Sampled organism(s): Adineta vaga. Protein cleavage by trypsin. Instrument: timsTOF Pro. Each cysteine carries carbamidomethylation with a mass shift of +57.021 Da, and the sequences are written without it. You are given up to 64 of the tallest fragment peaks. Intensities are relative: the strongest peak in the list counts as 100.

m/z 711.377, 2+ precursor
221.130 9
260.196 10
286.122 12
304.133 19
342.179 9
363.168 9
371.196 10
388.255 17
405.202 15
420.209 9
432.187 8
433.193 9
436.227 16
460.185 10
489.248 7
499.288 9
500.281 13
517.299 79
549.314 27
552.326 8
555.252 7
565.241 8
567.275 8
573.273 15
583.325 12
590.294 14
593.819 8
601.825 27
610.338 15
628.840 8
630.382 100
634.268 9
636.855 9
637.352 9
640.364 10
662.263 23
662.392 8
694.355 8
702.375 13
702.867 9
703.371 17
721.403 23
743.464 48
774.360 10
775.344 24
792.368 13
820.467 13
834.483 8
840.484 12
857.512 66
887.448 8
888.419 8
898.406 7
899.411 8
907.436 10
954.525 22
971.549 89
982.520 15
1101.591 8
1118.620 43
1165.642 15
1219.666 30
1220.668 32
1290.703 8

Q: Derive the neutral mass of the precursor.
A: Evaluating 2 × (m/z − 1.00728) gives 1420.739 Da.

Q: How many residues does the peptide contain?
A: It contains 12 residues.

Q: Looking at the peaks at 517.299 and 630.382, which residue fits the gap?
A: Observed difference: 113.083. Matching residue: leucine or isoleucine (L/I). Residue mass: 113.084.

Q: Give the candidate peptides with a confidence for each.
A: MATFNNLLEQIK, 99%

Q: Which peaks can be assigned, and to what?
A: 260.196 y2 | 286.122 b3-H2O | 304.133 b3 | 342.179 NNL internal | 363.168 TFN internal | 388.255 y3 | 433.193 b4-H2O | 489.248 FNNL internal | 499.288 y4-H2O | 517.299 y4 | 565.241 b5 | 601.825 y10-NH3²⁺ | 610.338 y10²⁺ | 630.382 y5 | 636.855 y11-H2O²⁺ | 637.352 y11-H2O²⁺ isotope | 662.263 b6-NH3 | 702.375 parent-H2O²⁺ | 702.867 parent-NH3²⁺ | 743.464 y6 | 774.360 b7-H2O | 775.344 b7-NH3 | 792.368 b7 | 840.484 y7-NH3 | 857.512 y7 | 887.448 b8-H2O | 888.419 b8-NH3 | 954.525 y8-NH3 | 971.549 y8 | 1101.591 y9-NH3 | 1118.620 y9 | 1219.666 y10 | 1220.668 y10 isotope | 1290.703 y11

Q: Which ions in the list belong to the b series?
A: b3, b5 and b7.